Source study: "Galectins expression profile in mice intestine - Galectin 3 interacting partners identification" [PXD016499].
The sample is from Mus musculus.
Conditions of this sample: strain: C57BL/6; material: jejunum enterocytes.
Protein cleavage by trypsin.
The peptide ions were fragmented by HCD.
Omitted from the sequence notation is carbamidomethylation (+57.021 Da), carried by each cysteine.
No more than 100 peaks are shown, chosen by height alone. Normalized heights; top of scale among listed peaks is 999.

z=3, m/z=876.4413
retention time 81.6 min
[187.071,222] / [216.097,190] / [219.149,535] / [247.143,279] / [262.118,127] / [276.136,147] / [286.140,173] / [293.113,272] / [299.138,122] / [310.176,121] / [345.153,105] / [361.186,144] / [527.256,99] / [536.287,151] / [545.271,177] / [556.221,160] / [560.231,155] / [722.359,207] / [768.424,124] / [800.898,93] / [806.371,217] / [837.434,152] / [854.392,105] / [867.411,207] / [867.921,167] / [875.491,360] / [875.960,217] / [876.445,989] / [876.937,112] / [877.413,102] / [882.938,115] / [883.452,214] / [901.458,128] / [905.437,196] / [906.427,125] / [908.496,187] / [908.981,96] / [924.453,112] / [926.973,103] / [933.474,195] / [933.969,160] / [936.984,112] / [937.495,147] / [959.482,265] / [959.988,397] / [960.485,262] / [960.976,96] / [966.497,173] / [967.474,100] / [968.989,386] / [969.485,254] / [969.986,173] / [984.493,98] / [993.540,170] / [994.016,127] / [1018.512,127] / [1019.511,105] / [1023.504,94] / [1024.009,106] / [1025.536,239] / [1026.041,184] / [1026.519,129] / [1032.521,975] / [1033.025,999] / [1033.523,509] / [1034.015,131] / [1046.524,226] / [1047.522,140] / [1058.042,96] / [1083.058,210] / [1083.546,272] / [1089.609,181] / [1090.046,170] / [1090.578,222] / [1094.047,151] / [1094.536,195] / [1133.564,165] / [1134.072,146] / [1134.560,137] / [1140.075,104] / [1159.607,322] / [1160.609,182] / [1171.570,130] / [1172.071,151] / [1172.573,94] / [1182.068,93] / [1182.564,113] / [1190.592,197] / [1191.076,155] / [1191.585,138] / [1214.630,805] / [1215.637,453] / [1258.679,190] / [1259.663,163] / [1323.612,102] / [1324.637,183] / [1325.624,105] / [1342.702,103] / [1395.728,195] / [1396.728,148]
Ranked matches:
1) EGVYELATFQM(ox)KPGGPALWGNAFK 0.99
Modifications: oxidation on M11
Monoisotopic mass: 2626.2890 Da
Matched intensity: 28%
Protein: Protein NipSnap homolog 3B (Nipsnap3b, Q9CQE1)
Taxon: Mus musculus
Residues whose order the peaks leave open: E1-G2, F9-M11, P13-L18, G20-K24
Assigned peaks: b2 = 187.071, b3 = 286.140, y5 = 536.287, b5-H2O = 560.231, y6 = 722.359, y15-NH3^2 = 800.898, y16^2 = 882.938, y17-H2O^2 = 924.453, y17^2 = 933.474, y17^2 13C = 933.969, y18-CH4SO^2 = 936.984, y18-H2O^2 = 959.988, y18-H2O^2 13C = 960.485, y18^2 = 968.989, y18^2 13C = 969.485, y18^2 13C2 = 969.986, y19^2 = 1025.536, y19^2 13C = 1026.041, b19^2 = 1046.524, y20^2 = 1090.046, y21^2 = 1171.570, y21^2 13C = 1172.071, y21^2 13C2 = 1172.573, y12 = 1214.630, y12 13C = 1215.637, y13 = 1342.702